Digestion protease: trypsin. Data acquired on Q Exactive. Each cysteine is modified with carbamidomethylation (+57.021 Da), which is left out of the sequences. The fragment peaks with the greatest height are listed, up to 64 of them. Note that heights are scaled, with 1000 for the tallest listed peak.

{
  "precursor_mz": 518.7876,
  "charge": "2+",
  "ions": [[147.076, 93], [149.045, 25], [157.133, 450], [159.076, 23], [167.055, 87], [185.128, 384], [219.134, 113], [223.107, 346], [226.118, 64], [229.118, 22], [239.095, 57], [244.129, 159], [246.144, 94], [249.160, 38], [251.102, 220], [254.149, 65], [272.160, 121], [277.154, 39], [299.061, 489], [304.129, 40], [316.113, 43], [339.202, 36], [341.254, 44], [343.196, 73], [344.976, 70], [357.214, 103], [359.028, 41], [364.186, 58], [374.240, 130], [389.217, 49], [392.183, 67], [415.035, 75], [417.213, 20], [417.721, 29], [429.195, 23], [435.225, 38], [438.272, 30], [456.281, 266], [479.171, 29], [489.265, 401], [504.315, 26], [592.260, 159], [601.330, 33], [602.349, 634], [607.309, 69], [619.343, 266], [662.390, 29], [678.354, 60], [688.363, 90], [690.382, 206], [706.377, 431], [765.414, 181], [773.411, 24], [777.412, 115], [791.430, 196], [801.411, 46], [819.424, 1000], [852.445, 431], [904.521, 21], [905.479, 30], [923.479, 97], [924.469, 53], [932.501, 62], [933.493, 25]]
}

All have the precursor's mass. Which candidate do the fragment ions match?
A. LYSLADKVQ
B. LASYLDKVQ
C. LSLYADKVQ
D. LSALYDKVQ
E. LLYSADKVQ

B.

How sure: near certain
Assigned peaks:
147.076,y1
246.144,y2
374.240,y3
489.265,y4
602.349,y5
765.414,y6
852.445,y7
923.479,y8
185.128,b2
272.160,b3
435.225,b4
791.430,b7
229.118,y2-NH3
357.214,y3-NH3
417.721,y7-H2O++
905.479,y8-H2O
254.149,b3-H2O
417.213,b4-H2O
773.411,b7-H2O
157.133,a2
159.076,internal AS
223.107,internal SY-CO
244.129,internal DK
249.160,internal YL-CO
251.102,internal SY
277.154,internal YL
343.196,internal DKV
364.186,internal SYL
392.183,internal YLD
456.281,internal LDKV